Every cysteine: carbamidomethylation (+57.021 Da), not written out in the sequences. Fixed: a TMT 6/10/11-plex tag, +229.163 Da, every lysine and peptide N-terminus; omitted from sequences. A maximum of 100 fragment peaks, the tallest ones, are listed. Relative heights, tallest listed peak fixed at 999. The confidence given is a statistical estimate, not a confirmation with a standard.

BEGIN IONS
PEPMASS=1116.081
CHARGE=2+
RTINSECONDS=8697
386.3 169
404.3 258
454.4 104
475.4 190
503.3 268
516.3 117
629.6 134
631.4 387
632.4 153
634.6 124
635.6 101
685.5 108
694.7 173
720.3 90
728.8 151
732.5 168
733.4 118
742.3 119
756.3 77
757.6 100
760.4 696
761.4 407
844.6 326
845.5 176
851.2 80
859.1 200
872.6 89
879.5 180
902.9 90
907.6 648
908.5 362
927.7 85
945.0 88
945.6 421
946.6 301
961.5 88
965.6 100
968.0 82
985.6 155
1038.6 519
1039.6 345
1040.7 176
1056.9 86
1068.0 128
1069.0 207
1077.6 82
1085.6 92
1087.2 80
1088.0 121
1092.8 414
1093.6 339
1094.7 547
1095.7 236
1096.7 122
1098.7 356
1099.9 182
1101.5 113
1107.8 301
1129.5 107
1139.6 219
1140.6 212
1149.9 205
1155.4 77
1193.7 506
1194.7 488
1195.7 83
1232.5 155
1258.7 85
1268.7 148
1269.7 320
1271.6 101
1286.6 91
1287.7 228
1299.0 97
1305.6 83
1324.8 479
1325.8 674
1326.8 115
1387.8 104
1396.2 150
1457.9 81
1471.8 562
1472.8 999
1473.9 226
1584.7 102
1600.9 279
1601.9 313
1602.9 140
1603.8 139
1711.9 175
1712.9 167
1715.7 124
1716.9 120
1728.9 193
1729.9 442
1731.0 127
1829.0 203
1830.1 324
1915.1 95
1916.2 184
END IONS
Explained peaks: y4+ (516.3), y5+ +L (629.6), y6+ +Q (757.6), y7+ +S (844.6), y8+ +T (945.6), y9+ +F (1092.8), y10+ +T (1193.7), y11+ +M (1324.8), y12+ +F (1471.8), y13+ +E (1600.9), y14+ +Q (1728.9), y16+ +SV (1915.1), b2+ +SS (404.3), b3+ +V (503.3), b4+ +Q (631.4), b5+ +E (760.4), b6+ +F (907.6), b7+ +M (1038.6), b8+ +T (1139.6), b9+ +F (1286.6), b10+ +T (1387.8), b14+ (1829.0), y14-NH3+ (1711.9), b9-H2O+ (1268.7), b12-H2O+ (1584.7), a3+ (475.4), a5+ (732.5), a6+ (879.5), a9+ (1258.7), b2-H2O+ or y3-NH3+ (386.3), b4+ iso1 (632.4), b5+ iso1 (761.4), y7+ iso1 (845.5), b6+ iso1 (908.5), y8+ iso1 (946.6), b7+ iso1 (1039.6), y9+ iso1 (1093.6), y13+ iso1 (1601.9), y14-NH3+ iso1 (1712.9)
Candidates, best first:
1. SSVQEFMTFTSQLIVER (confident, 99%)
Bond coverage: 14 of 16 | Source protein: Synaptobrevin homolog YKT6 (YKT6, O15498) | Position in protein: 34-50 | Species: Homo sapiens | Precursor neutral mass: 2230.147 Da | Residues the ladder does not order: V15-R17

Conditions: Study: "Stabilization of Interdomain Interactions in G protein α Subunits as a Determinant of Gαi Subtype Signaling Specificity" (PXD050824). The origin of the sample is Homo sapiens. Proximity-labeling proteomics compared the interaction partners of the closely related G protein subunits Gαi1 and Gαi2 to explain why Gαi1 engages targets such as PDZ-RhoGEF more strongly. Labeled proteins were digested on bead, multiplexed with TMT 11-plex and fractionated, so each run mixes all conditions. Peptides were generated by digestion with trypsin. Acquired on Orbitrap Fusion with CID. Expect fragment mass errors of up to 0.5 m/z.